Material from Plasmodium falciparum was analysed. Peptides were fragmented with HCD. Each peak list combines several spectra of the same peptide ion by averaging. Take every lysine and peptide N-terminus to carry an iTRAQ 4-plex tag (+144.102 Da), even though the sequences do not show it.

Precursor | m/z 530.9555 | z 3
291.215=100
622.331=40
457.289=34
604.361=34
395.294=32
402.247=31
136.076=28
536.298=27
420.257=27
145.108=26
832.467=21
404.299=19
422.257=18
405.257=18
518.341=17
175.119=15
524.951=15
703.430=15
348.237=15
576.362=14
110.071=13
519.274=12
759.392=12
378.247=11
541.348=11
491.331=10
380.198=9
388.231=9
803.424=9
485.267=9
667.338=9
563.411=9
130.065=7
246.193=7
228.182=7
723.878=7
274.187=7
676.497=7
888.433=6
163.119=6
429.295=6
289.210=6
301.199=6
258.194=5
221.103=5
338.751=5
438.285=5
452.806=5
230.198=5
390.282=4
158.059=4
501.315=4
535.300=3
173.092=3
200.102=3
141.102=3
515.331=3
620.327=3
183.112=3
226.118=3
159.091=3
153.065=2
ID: LAQFVEHW(ox)EK
Conf.: confident, 99%
Mods: oxidation on W8
Molecular formula: C69[13C]6H111N17[15N]2O19
Calculated mass: 1589.8446 Da
Matched intensity: 55%
Bonds covered: 8 of 9
Labelled peaks:
110.071	imm H
145.108	cleaved tag
159.091	imm W
200.102	int AQ
230.198	a1
258.194	b1
274.187	y1-NH3
291.215	y1
380.198	y4^2
402.247	y2-H2O
420.257	y2
429.295	a3
457.289	b3
485.267	b7^2
524.951	precursor-H2O^3
576.362	a4
604.361	b4
622.331	y3
667.338	y9^2
703.430	b5
759.392	y4
832.467	b6
888.433	y5